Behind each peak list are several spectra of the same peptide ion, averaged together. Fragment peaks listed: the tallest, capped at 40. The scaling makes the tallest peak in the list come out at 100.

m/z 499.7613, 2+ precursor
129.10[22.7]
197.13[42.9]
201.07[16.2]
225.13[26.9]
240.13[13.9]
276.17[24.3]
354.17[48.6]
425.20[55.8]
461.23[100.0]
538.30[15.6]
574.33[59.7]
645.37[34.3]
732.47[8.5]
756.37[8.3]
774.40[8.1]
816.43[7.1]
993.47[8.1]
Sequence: Q[Gln->pyro-Glu]LEALGQEK
Posterior probability: 0.99
Formula: C43H71N11O16 | Calculated mass: 997.5080 Da | Cleavages seen: 4 of 8 | Protein match: Keratin, type II cytoskeletal 8 (Krt8, Q10758) | Protein positions: 150-158 | Taxon: Rattus norvegicus
Peaks accounted for: 461.23 y4, 574.33 y5 +L, 645.37 y6 +A, 774.40 y7 +E, 354.17 b3 +Q[Gln->pyro-Glu]LE, 425.20 b4 +A, 538.30 b5 +L, 129.10 y1-18, 756.37 y7-18, 197.13 a2

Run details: In terms of species, the sample is from Rattus norvegicus. Fragmentation type: CID.